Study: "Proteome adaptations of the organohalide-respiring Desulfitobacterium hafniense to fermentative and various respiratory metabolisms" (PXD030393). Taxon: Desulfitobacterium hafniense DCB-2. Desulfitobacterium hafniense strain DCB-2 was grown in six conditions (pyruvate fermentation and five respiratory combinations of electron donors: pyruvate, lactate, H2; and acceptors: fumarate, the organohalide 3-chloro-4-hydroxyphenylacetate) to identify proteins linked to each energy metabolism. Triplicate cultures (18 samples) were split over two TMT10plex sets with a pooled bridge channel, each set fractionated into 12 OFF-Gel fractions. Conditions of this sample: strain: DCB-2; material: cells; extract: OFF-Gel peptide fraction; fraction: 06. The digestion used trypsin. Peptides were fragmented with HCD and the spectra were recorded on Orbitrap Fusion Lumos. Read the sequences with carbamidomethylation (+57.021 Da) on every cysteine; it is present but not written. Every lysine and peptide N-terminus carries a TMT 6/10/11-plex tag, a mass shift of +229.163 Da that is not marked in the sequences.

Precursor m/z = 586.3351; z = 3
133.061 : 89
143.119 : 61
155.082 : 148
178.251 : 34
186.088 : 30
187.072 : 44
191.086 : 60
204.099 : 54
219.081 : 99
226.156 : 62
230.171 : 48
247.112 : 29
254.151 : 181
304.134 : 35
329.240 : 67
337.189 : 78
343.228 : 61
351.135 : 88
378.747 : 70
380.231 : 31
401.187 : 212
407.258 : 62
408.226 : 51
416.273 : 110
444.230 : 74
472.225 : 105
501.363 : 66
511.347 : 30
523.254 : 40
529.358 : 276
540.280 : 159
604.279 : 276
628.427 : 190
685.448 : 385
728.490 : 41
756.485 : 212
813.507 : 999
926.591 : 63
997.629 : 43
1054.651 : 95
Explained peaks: 813.507 [b7]; 685.448 [b5]; 529.358 [b3]; 604.279 [y6]; 401.187 [PGVM[+15.9949] internal]; 756.485 [b6]; 628.427 [b4]; 254.151 [GVP internal]; 540.280 [y6-CH4SO]; 155.082 [PG internal]; 416.273 [b2]; 472.225 [PGVM[+15.9949]A internal]; 219.081 [M[+15.9949]A internal]; 1054.651 [b10]; 133.061 [y1]; 351.135 [y3]; 329.240 [b1]; 501.363 [a3]; 926.591 [b8]; 191.086 [M[+15.9949]A-CO internal]; 204.099 [y2]; 230.171 [intact tag]; 187.072 [y2-NH3]; 997.629 [b9]; 728.490 [a6]; 304.134 [GVM[+15.9949] internal]; 186.088 [y2-H2O]; 511.347 [b3-H2O]; 247.112 [VM[+15.9949] internal]
Proposed sequence: VSIVGAGIAGVPGVM[+15.9949]AN (80%) / VSIVGAGIAGVP[+15.9949]GVMAN (20%)
The fragments leave the site open.
Precursor neutral mass: 1755.983 Da